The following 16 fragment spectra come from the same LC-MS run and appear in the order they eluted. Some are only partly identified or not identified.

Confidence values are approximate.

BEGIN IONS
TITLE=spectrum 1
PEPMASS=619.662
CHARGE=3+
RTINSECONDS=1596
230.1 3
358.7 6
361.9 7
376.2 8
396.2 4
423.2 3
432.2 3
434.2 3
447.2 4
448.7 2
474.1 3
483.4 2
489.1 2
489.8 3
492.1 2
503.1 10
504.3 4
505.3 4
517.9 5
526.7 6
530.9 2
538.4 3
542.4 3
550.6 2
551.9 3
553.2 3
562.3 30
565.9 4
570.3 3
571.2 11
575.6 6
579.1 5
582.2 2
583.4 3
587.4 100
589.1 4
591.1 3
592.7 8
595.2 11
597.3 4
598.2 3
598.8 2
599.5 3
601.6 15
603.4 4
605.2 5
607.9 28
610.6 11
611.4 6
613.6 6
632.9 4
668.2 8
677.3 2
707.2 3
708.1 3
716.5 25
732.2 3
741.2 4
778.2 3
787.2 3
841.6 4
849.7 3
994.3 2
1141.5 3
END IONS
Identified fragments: 376.2 [y1+] | 448.7 [b6++] | 474.1 [b2+] | 562.3 [b9-H2O++] | 571.2 [b9++] | 583.4 [a3+] | 601.6 [y3-H2O+] | 677.3 [b11++] | 716.5 [y4+] | 1141.5 [b9+]
Top candidate: (+229.16)-EN(+0.98)HLATSSAPDQK(+229.16) [probable]
Neutral mass: 1855.964 Da

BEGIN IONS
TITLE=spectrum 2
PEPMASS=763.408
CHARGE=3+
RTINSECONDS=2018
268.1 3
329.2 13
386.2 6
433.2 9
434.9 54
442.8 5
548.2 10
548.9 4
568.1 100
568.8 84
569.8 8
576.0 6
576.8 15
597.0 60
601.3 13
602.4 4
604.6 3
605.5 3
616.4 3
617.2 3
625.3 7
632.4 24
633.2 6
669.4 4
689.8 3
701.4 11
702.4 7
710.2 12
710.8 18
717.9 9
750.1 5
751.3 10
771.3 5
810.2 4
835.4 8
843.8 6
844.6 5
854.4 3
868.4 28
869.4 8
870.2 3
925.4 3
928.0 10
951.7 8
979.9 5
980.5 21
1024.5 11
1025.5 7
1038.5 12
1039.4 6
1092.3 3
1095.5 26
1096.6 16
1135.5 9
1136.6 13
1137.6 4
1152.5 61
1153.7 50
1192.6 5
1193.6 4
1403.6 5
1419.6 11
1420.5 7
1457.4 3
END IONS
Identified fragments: 386.2 [y6++] | 433.2 [y2+] | 442.8 [y7++] | 568.8 [y10++] | 597.0 [y11++] | 601.3 [y4+] | 602.4 [y4+ isotope] | 669.4 [b5+] | 771.3 [y6+] | 810.2 [y15++] | 835.4 [b16-H2O++] | 868.4 [b7-H2O+] | 869.4 [b7-H2O+ isotope] | 1038.5 [y9+] | 1039.4 [y9+ isotope] | 1135.5 [y10+] | 1192.6 [y11+] | 1193.6 [y11+ isotope]
Top candidate: (+229.16)-GDIGPC(+57.02)GPP(+15.99)GPPGIP(+15.99)GPAGK(+229.16) [outside chance] or (+229.16)-GDIGPC(+57.02)GPP(+15.99)GPP(+15.99)GIPGPAGK(+229.16) [outside chance]
These differ only in where the modification sits.
Neutral mass: 2287.202 Da

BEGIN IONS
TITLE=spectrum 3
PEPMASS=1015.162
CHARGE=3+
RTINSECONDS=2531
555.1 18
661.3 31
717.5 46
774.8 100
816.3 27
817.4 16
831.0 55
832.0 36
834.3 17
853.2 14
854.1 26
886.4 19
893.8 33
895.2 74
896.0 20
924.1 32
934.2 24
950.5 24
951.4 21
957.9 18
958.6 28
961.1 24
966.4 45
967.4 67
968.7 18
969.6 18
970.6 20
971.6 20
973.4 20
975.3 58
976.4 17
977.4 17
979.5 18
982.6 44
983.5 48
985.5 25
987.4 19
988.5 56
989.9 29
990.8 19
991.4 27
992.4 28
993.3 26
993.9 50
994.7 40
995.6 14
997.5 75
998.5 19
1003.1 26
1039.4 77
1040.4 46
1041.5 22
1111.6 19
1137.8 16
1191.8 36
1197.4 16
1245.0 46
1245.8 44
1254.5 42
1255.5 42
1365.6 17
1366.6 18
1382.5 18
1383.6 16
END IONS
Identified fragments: 555.1 [y5+] | 717.5 [b8++] | 831.0 [b10++] | 895.2 [b11++] | 967.4 [b13++] | 987.4 [b4-H2O+] | 1039.4 [y9+] | 1040.4 [y9+ isotope] | 1191.8 [b6+] | 1197.4 [y11+] | 1245.0 [b18++] | 1254.5 [y12+] | 1382.5 [y13+] | 1383.6 [y13+ isotope]
Top candidate: (+229.16)-K(+229.16)EC(+57.02)EEGEINIQGSAPEEEPEGPR as its M+1 isotope [uncertain] or (+229.16)-K(+229.16)EC(+57.02)EEGEIN(+0.98)IQGSAPEEEPEGPR [outside chance] or (+229.16)-K(+229.16)EC(+57.02)EEGEINIQ(+0.98)GSAPEEEPEGPR [outside chance]
Either deamidation, or the instrument picked a heavier isotope.
Neutral mass: 3042.464 Da (M+1 peak)

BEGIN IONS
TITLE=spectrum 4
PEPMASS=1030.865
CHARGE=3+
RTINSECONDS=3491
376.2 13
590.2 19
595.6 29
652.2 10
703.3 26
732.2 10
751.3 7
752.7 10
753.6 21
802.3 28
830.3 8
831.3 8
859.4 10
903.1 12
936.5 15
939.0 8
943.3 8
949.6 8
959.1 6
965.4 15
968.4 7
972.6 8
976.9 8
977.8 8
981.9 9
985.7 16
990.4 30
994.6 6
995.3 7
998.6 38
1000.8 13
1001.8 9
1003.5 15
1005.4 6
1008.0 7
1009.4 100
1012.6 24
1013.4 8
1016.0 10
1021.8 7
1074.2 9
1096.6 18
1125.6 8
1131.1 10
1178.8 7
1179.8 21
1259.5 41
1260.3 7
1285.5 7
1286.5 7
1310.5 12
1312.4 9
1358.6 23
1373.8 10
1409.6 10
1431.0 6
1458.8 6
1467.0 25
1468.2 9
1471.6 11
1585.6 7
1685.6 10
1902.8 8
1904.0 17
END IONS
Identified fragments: 376.2 [y1+] | 595.6 [y8++] | 732.2 [y4+] | 752.7 [y11++] | 830.3 [b5+] | 943.3 [b6+] | 1259.5 [y20++] | 1285.5 [b9+] | 1286.5 [b9+ isotope] | 1373.8 [y10-H2O+]
Top candidate: (+229.16)-DVQEELTLQSPDLSDGREDEQVK(+229.16) as its M+2 isotope [outside chance] or (+229.16)-DVQEELTLQSPDLSDGREDEQ(+0.98)VK(+229.16) as its M+1 isotope [outside chance]
Either deamidation, or the instrument picked a heavier isotope.
Neutral mass: 3089.573 Da (M+2 peak)

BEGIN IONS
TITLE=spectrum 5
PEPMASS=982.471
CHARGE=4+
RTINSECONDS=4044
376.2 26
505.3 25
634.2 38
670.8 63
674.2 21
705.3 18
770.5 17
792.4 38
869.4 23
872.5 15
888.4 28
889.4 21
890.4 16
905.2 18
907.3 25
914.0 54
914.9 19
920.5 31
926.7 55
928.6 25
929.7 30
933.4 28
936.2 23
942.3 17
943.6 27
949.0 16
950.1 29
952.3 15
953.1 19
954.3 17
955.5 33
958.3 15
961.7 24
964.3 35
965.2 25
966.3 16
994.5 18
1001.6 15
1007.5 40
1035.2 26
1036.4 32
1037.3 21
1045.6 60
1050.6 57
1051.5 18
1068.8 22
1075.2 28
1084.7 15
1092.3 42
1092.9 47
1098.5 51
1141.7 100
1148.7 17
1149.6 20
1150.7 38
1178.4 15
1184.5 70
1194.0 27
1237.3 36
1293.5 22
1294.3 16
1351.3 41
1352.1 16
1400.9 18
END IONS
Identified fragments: 376.2 [y1+] | 505.3 [y2+] | 634.2 [y3+] | 670.8 [b10++] | 674.2 [b4+] | 705.3 [y4+] | 792.4 [y5+] | 888.4 [b6+] | 907.3 [y6+] | 914.0 [y14++] | 926.7 [b23+++] | 929.7 [b15++] | 964.3 [b24+++] | 994.5 [b16++] | 1035.2 [y16++] | 1036.4 [y7+] | 1037.3 [y7+ isotope] | 1045.6 [b26+++] | 1050.6 [b17++] | 1092.9 [y17++] | 1149.6 [y8+] | 1184.5 [b30+++ or y19-H2O++] | 1237.3 [y20++] | 1293.5 [y21++] | 1351.3 [y22++] | 1400.9 [y23++]
Top candidate: (+229.16)-SLEDTLHTVDLSSDDELPHNEEALEDSAEEK(+229.16) as its M+1 isotope [uncertain] or (+229.16)-SLEDTLHTVDLSSDDELPHN(+0.98)EEALEDSAEEK(+229.16) [outside chance]
Either deamidation, or the instrument picked a heavier isotope.
Neutral mass: 3925.855 Da (M+1 peak)

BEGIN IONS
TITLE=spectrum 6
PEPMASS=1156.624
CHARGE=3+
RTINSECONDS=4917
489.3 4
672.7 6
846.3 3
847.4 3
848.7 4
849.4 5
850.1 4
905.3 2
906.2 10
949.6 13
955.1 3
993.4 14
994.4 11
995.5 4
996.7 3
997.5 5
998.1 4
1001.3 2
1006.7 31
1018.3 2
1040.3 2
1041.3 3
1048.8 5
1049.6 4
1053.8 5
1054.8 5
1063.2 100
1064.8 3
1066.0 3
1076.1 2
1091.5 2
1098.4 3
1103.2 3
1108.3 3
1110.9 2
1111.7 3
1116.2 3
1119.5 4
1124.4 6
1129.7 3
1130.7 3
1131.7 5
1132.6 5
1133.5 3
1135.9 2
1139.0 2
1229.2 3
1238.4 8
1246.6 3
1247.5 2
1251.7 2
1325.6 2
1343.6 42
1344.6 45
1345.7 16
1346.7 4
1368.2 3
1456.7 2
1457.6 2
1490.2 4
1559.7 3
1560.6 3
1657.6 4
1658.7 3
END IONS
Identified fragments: 489.3 [y2+] | 846.3 [b5+] | 905.3 [b14++] | 955.1 [y15++] | 993.4 [b6+] | 994.4 [b6+ isotope] | 997.5 [b16-H2O++] | 1006.7 [b16++] | 1063.2 [b17++] | 1111.7 [b18++] | 1238.4 [y21++] | 1246.6 [y9+] | 1247.5 [y9+ isotope] | 1325.6 [y10-H2O+] | 1343.6 [y10+] | 1456.7 [y11+] | 1490.2 [b25++] | 1559.7 [b12+] | 1560.6 [b12+ isotope]
Top candidate: (+229.16)-NFQNIFPPSATLHLSN(+0.98)IPPSISEEDLK(+229.16) [favoured]
Neutral mass: 3466.850 Da

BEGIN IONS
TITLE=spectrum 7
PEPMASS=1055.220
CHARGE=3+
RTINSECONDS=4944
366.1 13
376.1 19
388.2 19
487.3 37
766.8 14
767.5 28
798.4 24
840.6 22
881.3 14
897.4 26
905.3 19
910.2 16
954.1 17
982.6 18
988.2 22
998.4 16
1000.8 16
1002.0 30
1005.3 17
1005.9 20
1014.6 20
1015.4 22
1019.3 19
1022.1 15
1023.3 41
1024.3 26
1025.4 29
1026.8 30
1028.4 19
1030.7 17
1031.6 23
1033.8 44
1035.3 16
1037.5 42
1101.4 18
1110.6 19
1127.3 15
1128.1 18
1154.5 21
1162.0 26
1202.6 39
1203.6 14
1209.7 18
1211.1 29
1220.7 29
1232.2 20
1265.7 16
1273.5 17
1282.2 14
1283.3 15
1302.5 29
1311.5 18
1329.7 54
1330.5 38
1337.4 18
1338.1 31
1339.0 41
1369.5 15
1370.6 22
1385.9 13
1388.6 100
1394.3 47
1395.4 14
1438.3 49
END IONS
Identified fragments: 388.2 [y3+] | 487.3 [y4+] | 798.4 [b6+] | 840.6 [y15++] | 1014.6 [b8+] | 1023.3 [b18++] | 1031.6 [y9+ or y19++] | 1202.6 [b10+] | 1203.6 [b10+ isotope] | 1282.2 [b23++] | 1329.7 [b24-H2O++] | 1339.0 [b24++] | 1388.6 [b25++]
Top candidate: (+229.16)-IDGAVISESTPIAETIM(+15.99)ASSNETLVVNR as its M+1 isotope [favoured] or (+229.16)-IDGAVISESTP(+15.99)IAETIMASSNETLVVNR as its M+1 isotope [outside chance]
These differ only in where the modification sits.
Neutral mass: 3162.638 Da (M+1 peak)

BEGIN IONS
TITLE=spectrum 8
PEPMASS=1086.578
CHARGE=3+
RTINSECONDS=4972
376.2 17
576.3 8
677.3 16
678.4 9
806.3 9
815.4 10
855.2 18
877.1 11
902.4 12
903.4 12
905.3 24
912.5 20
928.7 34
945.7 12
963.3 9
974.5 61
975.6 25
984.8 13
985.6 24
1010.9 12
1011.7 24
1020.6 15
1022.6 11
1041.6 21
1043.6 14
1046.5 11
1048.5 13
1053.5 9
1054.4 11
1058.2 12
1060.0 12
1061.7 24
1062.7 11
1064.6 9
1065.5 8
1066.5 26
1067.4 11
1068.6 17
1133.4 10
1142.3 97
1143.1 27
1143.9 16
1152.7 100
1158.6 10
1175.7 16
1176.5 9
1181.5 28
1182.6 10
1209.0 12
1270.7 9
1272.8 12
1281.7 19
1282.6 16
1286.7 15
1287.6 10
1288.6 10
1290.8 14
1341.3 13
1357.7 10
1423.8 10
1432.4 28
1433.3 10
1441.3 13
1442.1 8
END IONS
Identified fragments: 376.2 [y1+] | 576.3 [y3+] | 677.3 [y4+] | 678.4 [y4+ isotope] | 855.2 [b14++] | 928.7 [b15++] | 974.5 [y7+] | 975.6 [y7+ isotope] | 1041.6 [b17++] | 1043.6 [y8-H2O+] | 1048.5 [b8-H2O+] | 1061.7 [y8+] | 1062.7 [y8+ isotope] | 1066.5 [b8+] | 1067.4 [b8+ isotope] | 1142.3 [b19++] | 1158.6 [y9-NH3+] | 1175.7 [y9+] | 1176.5 [y9+ isotope] | 1181.5 [b9+] | 1182.6 [b9+ isotope] | 1270.7 [y10-H2O+] | 1281.7 [b22-H2O++] | 1288.6 [y10+] | 1290.8 [b22++] | 1341.3 [b23++] | 1432.4 [b25-H2O++] | 1441.3 [b25++]
Top candidate: (+229.16)-GLETTATYDPATEEFILNSPTVTSIK(+229.16) as its M+1 isotope [probable]
Neutral mass: 3256.712 Da (M+1 peak)

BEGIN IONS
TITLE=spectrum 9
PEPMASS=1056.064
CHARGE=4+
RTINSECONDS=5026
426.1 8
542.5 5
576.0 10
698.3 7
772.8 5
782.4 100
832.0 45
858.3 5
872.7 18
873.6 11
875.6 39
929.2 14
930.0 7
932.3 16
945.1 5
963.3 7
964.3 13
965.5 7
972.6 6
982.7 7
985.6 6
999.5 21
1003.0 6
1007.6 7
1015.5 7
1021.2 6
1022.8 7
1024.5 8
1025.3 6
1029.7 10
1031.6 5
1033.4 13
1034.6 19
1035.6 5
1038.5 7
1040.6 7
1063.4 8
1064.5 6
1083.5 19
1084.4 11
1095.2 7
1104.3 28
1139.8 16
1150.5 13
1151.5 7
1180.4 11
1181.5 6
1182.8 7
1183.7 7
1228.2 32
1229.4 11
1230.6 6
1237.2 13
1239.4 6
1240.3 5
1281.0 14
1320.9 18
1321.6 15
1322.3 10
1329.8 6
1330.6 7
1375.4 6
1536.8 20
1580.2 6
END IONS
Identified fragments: 782.4 [y12++] | 832.0 [y13++] | 872.7 [b16++] | 875.6 [y14++] | 929.2 [b17++] | 932.3 [y15++] | 982.7 [y16++] | 1015.5 [b9-H2O+] | 1033.4 [b9+] | 1034.6 [b20-H2O++] | 1083.5 [y7-NH3+] | 1084.4 [y7-NH3+ isotope] | 1095.2 [y19-H2O++] | 1104.3 [y19++] | 1139.8 [y20++] | 1180.4 [b23++] | 1320.9 [b26-H2O++] | 1329.8 [b26++]
Top candidate: (+229.16)-GDTSASITAPTEAAQIISAAGDTLSVPAPVVQ(+0.98)HEESIK(+229.16) [favoured]
Neutral mass: 4220.227 Da

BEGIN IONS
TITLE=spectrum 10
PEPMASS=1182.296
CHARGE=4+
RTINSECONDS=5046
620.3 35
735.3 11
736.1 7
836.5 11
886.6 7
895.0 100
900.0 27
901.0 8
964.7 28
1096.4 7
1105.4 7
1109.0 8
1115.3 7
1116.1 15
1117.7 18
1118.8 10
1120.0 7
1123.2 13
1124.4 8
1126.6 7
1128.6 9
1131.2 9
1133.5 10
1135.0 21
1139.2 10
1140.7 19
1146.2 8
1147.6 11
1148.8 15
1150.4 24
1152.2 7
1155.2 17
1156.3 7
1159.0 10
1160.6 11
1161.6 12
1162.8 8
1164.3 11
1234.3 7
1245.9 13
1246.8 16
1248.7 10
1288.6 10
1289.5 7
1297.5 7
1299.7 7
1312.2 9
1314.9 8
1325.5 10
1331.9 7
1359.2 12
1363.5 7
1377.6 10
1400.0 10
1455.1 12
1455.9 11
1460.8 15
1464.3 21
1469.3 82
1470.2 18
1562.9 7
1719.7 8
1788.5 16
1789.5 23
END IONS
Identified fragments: 620.3 [y3+] | 735.3 [y4+] | 836.5 [y5+] | 895.0 [b12++] | 900.0 [y14++] | 964.7 [y15++ or y6+] | 1109.0 [y17-H2O++] | 1245.9 [b18++] | 1248.7 [y19++] | 1288.6 [y9+] | 1289.5 [y9+ isotope] | 1400.0 [b20++] | 1455.1 [b21-H2O++] | 1464.3 [b21++] | 1469.3 [y23++]
Top candidate: (+229.16)-M(+15.99)AYQEYQNSQNWPENTNFC(+57.02)FEPEQGVNPIQTDPFK(+229.16) as its M+1 isotope [uncertain] or (+229.16)-M(+15.99)AYQEYQNSQNWPEN(+0.98)TNFC(+57.02)FEPEQGVNPIQTDPFK(+229.16) [outside chance] or (+229.16)-M(+15.99)AYQEYQN(+0.98)SQNWPENTNFC(+57.02)FEPEQGVNPIQTDPFK(+229.16) [outside chance]
Either deamidation, or the instrument picked a heavier isotope.
Neutral mass: 4725.155 Da (M+1 peak)

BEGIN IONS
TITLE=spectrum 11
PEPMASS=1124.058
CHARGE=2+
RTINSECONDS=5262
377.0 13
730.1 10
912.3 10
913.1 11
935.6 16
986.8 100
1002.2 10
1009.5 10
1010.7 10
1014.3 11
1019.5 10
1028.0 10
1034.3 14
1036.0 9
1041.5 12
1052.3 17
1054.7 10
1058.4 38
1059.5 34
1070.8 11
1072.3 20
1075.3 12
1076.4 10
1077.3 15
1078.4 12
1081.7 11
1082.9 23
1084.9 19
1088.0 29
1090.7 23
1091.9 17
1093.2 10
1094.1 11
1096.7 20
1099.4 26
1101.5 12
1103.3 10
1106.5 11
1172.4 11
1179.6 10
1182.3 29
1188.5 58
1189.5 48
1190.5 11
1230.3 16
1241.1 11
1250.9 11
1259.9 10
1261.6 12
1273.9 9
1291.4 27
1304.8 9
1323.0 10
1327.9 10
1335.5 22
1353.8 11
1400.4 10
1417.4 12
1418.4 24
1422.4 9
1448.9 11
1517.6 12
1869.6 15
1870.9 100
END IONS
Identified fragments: 377.0 [b1+] | 730.1 [b4+] | 912.3 [y7+] | 935.6 [y15++] | 1041.5 [b7-NH3+] | 1058.4 [b7+] | 1188.5 [y9+] | 1189.5 [y9+ isotope] | 1400.4 [y11-NH3+] | 1417.4 [y11+] | 1869.6 [y15+]
Top candidate: (+229.16)-FPQQVNDYLSTFSWER as its M+1 isotope [uncertain]
Neutral mass: 2246.101 Da (M+1 peak)

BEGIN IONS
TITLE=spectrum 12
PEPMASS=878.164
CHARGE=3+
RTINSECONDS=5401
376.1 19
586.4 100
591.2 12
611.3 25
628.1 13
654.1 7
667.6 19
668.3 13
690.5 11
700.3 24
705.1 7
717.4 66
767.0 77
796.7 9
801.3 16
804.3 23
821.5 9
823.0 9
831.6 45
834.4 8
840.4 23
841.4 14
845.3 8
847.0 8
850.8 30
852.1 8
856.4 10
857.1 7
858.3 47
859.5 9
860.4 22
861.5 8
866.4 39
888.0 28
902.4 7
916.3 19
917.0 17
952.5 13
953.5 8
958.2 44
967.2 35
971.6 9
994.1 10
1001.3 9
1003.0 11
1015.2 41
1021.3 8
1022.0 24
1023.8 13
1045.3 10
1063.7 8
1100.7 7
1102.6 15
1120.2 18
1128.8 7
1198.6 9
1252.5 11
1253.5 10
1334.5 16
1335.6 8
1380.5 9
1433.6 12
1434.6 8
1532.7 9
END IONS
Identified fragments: 376.1 [y1+] | 586.4 [y3+] | 700.3 [y4+] | 717.4 [b11++] | 767.0 [b12++] | 801.3 [y5+] | 831.6 [b13++] | 840.4 [y6-H2O+] | 858.3 [y6+] | 859.5 [y6+ isotope] | 888.0 [b14++] | 916.3 [b15++] | 967.2 [b16++] | 971.6 [y7+] | 1015.2 [b17-H2O++] | 1023.8 [b17++] | 1063.7 [b18-H2O++] | 1100.7 [y8+] | 1120.2 [b19-H2O++] | 1334.5 [b10+] | 1335.6 [b10+ isotope] | 1433.6 [b11+] | 1434.6 [b11+ isotope] | 1532.7 [b12+]
Top candidate: (+229.16)-AVFN(+0.98)GLNQM(+15.99)IVVELGTNPLK(+229.16) [favoured] or (+229.16)-AVFNGLN(+0.98)QM(+15.99)IVVELGTNPLK(+229.16) [outside chance]
These differ only in where the modification sits.
Neutral mass: 2631.470 Da

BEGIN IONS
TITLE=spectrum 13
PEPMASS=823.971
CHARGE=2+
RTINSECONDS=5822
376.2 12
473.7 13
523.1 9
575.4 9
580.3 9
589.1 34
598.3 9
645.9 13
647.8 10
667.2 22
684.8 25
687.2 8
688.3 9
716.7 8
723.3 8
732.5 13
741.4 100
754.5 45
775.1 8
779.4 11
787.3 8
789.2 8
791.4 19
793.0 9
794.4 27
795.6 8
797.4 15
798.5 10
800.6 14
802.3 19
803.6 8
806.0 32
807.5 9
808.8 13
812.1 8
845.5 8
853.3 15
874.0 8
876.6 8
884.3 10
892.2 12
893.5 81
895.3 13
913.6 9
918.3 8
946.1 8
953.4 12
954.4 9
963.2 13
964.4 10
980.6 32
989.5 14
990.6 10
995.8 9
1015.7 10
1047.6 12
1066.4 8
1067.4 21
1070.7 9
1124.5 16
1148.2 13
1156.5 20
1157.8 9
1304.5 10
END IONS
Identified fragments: 523.1 [y4+] | 580.3 [b4-H2O+ or y5+] | 598.3 [b4+] | 667.2 [y6+] | 754.5 [y7+] | 794.4 [b6+] | 853.3 [y8+] | 893.5 [b7+] | 980.6 [b8+] | 1067.4 [b9+] | 1124.5 [b10+] | 1304.5 [y13+]
Top candidate: (+229.16)-IAPSPVVSSGPFLF [secure]
Neutral mass: 1645.927 Da

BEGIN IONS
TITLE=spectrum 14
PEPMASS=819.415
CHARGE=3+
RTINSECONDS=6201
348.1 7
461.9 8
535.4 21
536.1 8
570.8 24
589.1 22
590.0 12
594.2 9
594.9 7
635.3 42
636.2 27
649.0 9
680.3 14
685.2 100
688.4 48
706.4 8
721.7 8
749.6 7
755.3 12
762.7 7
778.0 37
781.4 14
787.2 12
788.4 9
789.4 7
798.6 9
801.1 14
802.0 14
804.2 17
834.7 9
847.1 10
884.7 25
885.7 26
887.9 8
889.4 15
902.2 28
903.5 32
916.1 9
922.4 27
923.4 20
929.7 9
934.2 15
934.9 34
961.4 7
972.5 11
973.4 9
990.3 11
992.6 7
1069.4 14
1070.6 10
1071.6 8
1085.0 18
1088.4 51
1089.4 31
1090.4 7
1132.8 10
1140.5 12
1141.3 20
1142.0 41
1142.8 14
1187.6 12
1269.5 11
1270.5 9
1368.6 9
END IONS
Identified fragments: 589.1 [y4+] | 594.2 [y10++] | 635.3 [b9++] | 685.2 [b10++] | 688.4 [y5+] | 778.0 [b12++] | 787.2 [y6+] | 884.7 [b14++] | 902.2 [y7+] | 922.4 [b6+] | 923.4 [b6+ isotope] | 934.9 [b15++] | 1069.4 [b7+] | 1070.6 [b7+ isotope] | 1085.0 [b17++] | 1088.4 [y9+] | 1089.4 [y9+ isotope] | 1140.5 [b8+] | 1142.0 [b18++] | 1187.6 [y10+] | 1269.5 [b9+] | 1270.5 [b9+ isotope] | 1368.6 [b10+]
Top candidate: (+229.16)-YDAPFVFAEVN(+0.98)ADVVDWIR [probable]
Protein match: Protein-glutamine gamma-glutamyltransferase 2 (TGM2, A0A0B8RZZ6) | Neutral mass: 2455.223 Da

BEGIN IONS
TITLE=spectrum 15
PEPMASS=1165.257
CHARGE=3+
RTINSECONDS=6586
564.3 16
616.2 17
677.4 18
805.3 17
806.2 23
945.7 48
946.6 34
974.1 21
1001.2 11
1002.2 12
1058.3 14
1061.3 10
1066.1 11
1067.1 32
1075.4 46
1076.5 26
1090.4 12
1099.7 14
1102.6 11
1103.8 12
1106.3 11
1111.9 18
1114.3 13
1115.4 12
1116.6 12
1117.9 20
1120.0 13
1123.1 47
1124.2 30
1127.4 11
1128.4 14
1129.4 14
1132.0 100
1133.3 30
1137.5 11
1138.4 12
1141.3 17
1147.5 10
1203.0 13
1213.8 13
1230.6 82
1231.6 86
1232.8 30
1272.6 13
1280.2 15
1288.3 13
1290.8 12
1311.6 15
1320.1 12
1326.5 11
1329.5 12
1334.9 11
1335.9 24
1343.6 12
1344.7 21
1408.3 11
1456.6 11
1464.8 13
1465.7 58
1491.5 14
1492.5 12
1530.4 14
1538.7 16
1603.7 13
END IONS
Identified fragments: 564.3 [y4+] | 677.4 [y5+] | 805.3 [y6+] | 1058.3 [y19++] | 1067.1 [b19-H2O++] | 1230.6 [y10+] | 1343.6 [y24++ or y11+] | 1465.7 [b26++] | 1530.4 [b27-H2O++]
Top candidate: (+229.16)-AISCM(+15.99)GQIICNLGDNLGSDLPNTLQIFLER [probable]
Protein match: Cullin-associated and neddylation-dissociated 1 (CAND1, A0A0B8RT59) | Neutral mass: 3492.749 Da

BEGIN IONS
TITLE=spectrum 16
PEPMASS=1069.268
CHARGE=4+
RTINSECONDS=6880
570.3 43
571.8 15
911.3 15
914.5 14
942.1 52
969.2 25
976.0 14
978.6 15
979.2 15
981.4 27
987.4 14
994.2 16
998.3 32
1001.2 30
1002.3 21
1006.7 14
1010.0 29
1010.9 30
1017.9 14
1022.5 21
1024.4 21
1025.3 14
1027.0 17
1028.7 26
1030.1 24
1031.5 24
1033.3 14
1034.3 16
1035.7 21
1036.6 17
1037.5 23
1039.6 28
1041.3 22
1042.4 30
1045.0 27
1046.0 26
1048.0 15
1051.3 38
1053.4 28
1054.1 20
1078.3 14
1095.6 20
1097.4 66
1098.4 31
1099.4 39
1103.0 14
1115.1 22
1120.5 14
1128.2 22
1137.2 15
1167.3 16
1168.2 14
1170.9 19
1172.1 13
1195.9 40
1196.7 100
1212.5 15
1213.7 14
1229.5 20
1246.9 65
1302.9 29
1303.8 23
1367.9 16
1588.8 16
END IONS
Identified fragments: 570.3 [b3+] | 911.3 [b6+] | 942.1 [b15++] | 1010.0 [y15++] | 1097.4 [b8+] | 1128.2 [b19++] | 1195.9 [y19++] | 1246.9 [y20++] | 1367.9 [y22++]
Top candidate: (+229.16)-NILPDEGEPTDEEITGDISDSMDFVLLNFAEM(+15.99)NK(+229.16) as its M+1 isotope [outside chance] or (+229.16)-NILPDEGEPTDEEITGDISDSM(+15.99)DFVLLNFAEMNK(+229.16) as its M+1 isotope [outside chance]
These differ only in where the modification sits.
Neutral mass: 4273.043 Da (M+1 peak)

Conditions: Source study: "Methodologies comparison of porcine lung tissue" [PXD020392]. The sample comes from Sus scrofa domesticus. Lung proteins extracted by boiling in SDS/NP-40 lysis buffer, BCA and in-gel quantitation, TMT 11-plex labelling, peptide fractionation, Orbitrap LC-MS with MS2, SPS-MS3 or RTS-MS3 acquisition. Sample conditions: material: lung tissue; tmt mix: control and hydrogen sulfide inhalation lung samples; fraction: fraction 4. The protein sample was treated with trypsin for digestion. Which instrument and fragmentation? Orbitrap Fusion Lumos and CID. Fragment m/z values are accurate only to about 0.5.